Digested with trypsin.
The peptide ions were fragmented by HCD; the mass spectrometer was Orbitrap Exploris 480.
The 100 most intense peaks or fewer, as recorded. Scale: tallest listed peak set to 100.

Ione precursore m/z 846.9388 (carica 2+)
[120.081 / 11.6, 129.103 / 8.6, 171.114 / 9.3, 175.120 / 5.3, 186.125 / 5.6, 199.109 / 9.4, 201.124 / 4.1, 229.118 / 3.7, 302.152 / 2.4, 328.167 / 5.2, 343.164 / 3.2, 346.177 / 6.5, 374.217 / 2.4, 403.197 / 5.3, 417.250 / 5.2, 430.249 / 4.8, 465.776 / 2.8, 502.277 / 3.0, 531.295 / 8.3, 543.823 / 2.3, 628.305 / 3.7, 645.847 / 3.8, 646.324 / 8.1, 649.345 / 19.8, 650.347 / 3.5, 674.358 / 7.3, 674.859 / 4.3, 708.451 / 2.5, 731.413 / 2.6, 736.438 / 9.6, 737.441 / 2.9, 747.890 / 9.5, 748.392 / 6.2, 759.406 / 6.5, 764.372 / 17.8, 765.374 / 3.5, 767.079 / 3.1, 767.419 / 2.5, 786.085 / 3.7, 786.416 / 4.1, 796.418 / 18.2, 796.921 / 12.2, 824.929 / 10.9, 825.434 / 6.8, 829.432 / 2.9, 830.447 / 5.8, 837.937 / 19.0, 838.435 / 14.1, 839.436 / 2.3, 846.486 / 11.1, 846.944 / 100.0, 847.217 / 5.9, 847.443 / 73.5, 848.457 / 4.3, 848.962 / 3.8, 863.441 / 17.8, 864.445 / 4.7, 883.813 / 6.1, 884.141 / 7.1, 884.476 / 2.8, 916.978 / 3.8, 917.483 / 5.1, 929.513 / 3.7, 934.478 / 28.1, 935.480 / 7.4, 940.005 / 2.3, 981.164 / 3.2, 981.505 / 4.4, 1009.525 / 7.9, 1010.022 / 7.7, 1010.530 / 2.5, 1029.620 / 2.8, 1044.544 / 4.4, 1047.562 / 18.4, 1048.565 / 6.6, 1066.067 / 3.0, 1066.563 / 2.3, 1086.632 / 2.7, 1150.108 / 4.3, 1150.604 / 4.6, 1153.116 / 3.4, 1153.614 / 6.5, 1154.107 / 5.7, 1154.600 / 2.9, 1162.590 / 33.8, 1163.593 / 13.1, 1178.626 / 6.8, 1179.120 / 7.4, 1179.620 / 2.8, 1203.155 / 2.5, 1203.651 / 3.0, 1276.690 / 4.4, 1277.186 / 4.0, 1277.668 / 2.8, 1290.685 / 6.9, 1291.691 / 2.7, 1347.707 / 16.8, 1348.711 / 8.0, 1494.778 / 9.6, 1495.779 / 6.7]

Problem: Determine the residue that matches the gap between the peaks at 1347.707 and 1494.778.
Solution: The spacing of 147.071 matches phenylalanine (F), whose residue mass is 147.068.

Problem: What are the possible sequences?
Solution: {"TPFGKDLAVDFQQAR": "firm, 99%"}

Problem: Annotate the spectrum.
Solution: y1 +R = 175.120, y3 +QA = 374.217, y4 +Q = 502.277, y5 +F = 649.345, y6 +D = 764.372, y7 +V = 863.441, y8 +A = 934.478, y9 +L = 1047.562, y10 +D = 1162.590, y11 +K = 1290.685, y11 2+ = 645.847, y12 +G = 1347.707, y12 2+ = 674.358, y13 +F = 1494.778, y13 2+ = 747.890, y14 2+ +P = 796.418, b2 +TP = 199.109, b3 +F = 346.177, b4 +G = 403.197, b5 +K = 531.295, b6 +D = 646.324, b7 +L = 759.406, b8 +A = 830.447, b9 +V = 929.513, b10 +D = 1044.544, b3-H2O = 328.167, a2 = 171.114, a7 = 731.413, precursor-H2O 2+ = 837.937, precursor 2+ = 846.944, internal-GK = 186.125, internal-DL-CO = 201.124, internal-DL = 229.118, internal-PFG = 302.152, internal-PFGK = 430.249, immonium F = 120.081, y5 M+1 = 650.347, y12 2+ M+1 = 674.859, y13 2+ M+1 = 748.392, y6 M+1 = 765.374, y14 2+ M+1 = 796.921, precursor-H2O 2+ M+1 = 838.435, precursor 2+ M+1 = 847.443, y7 M+1 = 864.445, y8 M+1 = 935.480, y9 M+1 = 1048.565, y10 M+1 = 1163.593, y11 M+1 = 1291.691, y12 M+1 = 1348.711, y13 M+1 = 1495.779